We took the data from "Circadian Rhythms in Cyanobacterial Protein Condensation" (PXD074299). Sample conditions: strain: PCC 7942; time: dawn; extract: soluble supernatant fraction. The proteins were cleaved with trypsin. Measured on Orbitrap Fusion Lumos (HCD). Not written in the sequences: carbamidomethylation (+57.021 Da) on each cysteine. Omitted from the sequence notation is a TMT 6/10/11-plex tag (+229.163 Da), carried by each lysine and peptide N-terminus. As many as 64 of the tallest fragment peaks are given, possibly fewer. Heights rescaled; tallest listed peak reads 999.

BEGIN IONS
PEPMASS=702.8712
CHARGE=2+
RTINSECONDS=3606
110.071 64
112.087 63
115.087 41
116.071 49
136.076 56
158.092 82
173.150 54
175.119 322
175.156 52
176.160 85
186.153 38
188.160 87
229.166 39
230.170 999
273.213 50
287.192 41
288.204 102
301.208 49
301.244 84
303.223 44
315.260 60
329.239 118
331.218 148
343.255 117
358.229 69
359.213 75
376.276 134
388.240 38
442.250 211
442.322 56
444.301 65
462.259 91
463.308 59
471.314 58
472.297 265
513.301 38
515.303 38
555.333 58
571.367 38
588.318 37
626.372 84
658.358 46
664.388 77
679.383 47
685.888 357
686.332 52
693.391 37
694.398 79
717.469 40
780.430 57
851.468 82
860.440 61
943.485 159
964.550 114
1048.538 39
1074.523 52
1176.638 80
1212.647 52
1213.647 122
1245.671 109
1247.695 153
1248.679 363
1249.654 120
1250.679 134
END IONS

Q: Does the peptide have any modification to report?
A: No, nothing to report.

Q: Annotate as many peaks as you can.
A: 175.12 [y1], 288.20 [y2], 943.49 [y8], 1074.52 [y9], 331.22 [b1], 462.26 [b2], 860.44 [b6], 158.09 [y1-NH3], 303.22 [a1], 112.09 [imm. R-NH3], 230.17 [cleaved tag]

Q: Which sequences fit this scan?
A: TMPATEQELR
Confidence: high
Other contenders: none in contention

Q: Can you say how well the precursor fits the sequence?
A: -0.2 ppm, based on a calculated m/z of 702.8714.

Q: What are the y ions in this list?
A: y1, y2, y8 and y9.

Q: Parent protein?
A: Uncharacterized protein (Synpcc7942_0547, Q31QU0), residues 27 to 36.